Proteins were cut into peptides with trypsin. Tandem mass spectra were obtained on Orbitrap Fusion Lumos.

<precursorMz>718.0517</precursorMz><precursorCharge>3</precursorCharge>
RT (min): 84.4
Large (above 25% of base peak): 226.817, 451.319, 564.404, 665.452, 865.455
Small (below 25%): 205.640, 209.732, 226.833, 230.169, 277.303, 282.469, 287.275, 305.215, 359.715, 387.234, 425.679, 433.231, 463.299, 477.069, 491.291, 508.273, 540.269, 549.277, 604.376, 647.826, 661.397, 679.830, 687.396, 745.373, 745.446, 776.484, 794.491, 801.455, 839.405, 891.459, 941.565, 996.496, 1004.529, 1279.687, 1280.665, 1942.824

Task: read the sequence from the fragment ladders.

Precursor at m/z 718.0517 and 3+, hence neutral mass 2151.133 Da.

y ladder, starting at 19.018 for water plus a proton, read from the C-terminus:
y1 451.319: +432.301 = K(+304.21)
y2 564.404: +113.085 = L/I
y3 665.452: +101.048 = T
y4 794.491: +129.039 = E
y5 941.565: +147.074 = F
The whole peptide (MH+) lies 1210.58 above the last y ion, matching a stretch of undetermined residues

b-ion series, N-terminus onward, starting at 1.007 (a proton):
b1 491.291: +490.284 = W with the terminal +304.21
b2 604.376: +113.085 = L/I
b3 661.397: +57.021 = G
b5 865.455: +204.058 = perhaps C + T, or G + M(+15.99) (order unknown)
b6 996.496: +131.041 = M

Given the precursor mass, the b ion at 996.496 and the y ion at 941.565 break bonds that are 215.09 apart: perhaps N + T, or Q + S (order unknown)

These steps get as far as [+304.2071]-WLG[204.058 Da]M[215.09 Da]FETLK[+304.2071], leaving the gaps open. L = Leu or Ile.

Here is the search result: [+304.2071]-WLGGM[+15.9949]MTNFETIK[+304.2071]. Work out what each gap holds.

204.058 Da is GM[+15.9949], whose residues add up to 204.057.
215.09 Da is TN, whose residues add up to 215.091.
Its calculated mass is 2151.135 Da, and the precursor gives 2151.133.

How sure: 0.99
Peak assignments:
- y1, 451.319
- y2, 564.404
- y3, 665.452
- y4, 794.491
- y5, 941.565
- b1, 491.291
- b2, 604.376
- b3, 661.397
- b5, 865.455
- b6, 996.496
- y4-H2O, 776.484
- b5-CH4SO, 801.455
- a1, 463.299
- intact tag, 305.215